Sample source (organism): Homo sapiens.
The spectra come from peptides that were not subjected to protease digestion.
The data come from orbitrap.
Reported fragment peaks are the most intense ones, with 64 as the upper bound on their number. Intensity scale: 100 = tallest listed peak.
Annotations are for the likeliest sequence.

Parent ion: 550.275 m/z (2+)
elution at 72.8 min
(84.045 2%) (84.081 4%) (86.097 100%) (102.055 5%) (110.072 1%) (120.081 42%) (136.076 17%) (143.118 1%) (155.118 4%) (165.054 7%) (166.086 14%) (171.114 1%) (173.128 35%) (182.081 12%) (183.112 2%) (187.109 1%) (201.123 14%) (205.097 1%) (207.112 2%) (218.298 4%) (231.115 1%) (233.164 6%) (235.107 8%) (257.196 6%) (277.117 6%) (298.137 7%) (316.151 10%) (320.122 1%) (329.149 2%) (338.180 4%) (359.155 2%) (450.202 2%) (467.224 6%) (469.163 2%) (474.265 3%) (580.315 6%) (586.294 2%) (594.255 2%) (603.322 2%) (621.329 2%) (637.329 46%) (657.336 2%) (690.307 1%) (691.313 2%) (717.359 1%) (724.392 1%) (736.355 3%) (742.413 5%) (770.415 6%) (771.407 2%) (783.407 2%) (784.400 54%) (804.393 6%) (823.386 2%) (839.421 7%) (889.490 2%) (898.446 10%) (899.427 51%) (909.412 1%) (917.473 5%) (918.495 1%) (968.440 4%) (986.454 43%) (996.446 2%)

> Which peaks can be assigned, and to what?
182.081 is y(1); 338.180 is y(2); 467.224 is y(3); 580.315 is y(4); 637.329 is y(5); 784.400 is y(6); 899.427 is y(7); 986.454 is y(8); 201.123 is b(2); 316.151 is b(3); 450.202 is y(3)-NH3; 968.440 is y(8)-H2O; 183.112 is b(2)-H2O; 298.137 is b(3)-H2O; 173.128 is a(2); 143.118 is int. GL-CO; 171.114 is int. GL; 205.097 is int. FG; 320.122 is int. DFG; 84.045 is immonium E-H2O; 86.097 is immonium L/I; 102.055 is immonium E; 120.081 is immonium F; 136.076 is immonium Y

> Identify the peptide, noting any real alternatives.
LSDFGLERY, 99%

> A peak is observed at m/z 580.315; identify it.
The signal at m/z 580.315 corresponds to y(4), namely the last 4 residues (LERY), charge 1+.

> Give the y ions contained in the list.
y1, y2, y3, y4, y5, y6, y7 and y8.